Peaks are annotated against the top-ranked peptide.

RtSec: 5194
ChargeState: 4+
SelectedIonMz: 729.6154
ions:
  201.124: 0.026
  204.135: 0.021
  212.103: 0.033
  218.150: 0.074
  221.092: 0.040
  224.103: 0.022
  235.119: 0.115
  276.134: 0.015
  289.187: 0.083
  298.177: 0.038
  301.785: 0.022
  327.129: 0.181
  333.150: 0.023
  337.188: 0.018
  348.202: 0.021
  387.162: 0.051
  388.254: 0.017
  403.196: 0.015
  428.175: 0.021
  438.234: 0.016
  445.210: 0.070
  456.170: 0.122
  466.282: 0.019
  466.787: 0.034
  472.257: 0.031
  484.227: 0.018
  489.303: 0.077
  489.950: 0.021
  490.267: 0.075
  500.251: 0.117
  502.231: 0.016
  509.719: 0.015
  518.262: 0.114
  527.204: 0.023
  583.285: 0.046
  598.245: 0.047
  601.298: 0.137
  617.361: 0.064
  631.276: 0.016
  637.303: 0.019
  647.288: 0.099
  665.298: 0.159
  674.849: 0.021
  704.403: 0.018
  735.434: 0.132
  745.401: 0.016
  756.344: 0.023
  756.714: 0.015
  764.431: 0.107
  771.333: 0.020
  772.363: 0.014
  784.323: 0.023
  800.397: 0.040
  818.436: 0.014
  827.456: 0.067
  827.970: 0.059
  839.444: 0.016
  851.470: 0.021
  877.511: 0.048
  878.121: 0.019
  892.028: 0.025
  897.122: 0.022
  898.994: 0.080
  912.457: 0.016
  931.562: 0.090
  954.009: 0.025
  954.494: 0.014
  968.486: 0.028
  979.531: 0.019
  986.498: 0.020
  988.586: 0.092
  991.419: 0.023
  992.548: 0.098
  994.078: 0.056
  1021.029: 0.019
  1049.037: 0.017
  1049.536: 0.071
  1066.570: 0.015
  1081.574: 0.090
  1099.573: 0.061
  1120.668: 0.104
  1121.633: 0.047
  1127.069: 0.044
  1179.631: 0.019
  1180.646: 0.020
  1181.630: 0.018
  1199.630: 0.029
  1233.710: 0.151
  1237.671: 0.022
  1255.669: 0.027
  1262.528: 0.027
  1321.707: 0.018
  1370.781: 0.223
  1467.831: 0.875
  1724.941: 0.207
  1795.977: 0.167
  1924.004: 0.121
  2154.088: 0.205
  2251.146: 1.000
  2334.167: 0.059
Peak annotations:
y2+: 218.150
y3+: 289.187
y5+: 489.303
y6+: 617.361
y7+: 764.431
y8+: 877.511
y9+: 992.548
y11+: 1233.710
y12+: 1370.781
y13+: 1467.831
y13+++: 489.950
y14++: 827.456
y15+: 1724.941
y16+: 1795.977
y19++: 1049.037
y20+: 2154.088
y21+: 2251.146
b2+: 221.092
b5+: 518.262
b6+: 665.298
b10+: 991.419
b13+: 1262.528
y2-NH3+: 201.124
y17-H2O++: 954.009
y17-NH3++: 954.494
b4-H2O+: 387.162
b5-H2O+: 500.251
b6-CH4SO+: 601.298
b6-H2O+: 647.288
a5+: 490.267
a6+: 637.303
internal PGG: 212.103
internal PH: 235.119
internal FQ: 276.134
internal PSL: 298.177
internal PGGD: 327.129
internal PHI: 348.202
internal PSLM(+15.99): 445.210
internal PGGDE: 456.170
internal PHIKDI: 704.403
Top hit: YGPSLM(+15.99)PGGDEAAWPHIKDIFQSIAAK
Probability correct: 0.99
Lower-ranked matches: -
Modified residues: oxidation on M6 | Formula: C133H199N33O39S | Calculated mass: 2914.4324 Da | Precursor mass error: +0.0 ppm | Intensity explained: 71% | Backbone bonds with an ion: 19 of 26 | Taxon: Sordaria macrospora | Neutral mass: 2914.432 Da | Residues whose order the peaks leave open: Y1-G2, P3-L5, G9-D10, I17-K18, S23-I24, A26-K27
Probably mixed in: EAGFQTRPVLVGPVSFLALGK/3 at m/z 729.41, with y2+ 204.135, y4+ 388.254, y7+ 735.434, y9+ 931.562, b9+ 986.498, y10+ 988.586

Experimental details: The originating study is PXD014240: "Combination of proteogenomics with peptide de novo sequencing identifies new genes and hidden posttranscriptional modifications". The sample under study is from Sordaria macrospora. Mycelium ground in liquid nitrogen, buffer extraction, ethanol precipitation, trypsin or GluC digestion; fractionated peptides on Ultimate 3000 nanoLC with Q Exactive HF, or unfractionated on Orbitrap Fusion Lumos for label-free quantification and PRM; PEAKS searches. The sample: strain: R19027 (wild type); genotype: wild type; genome: PRJNA391581; material: mycelium; time: 7 days; medium: BMM liquid medium; method: trypsin digestion, pH 8. Proteins were proteolysed with trypsin.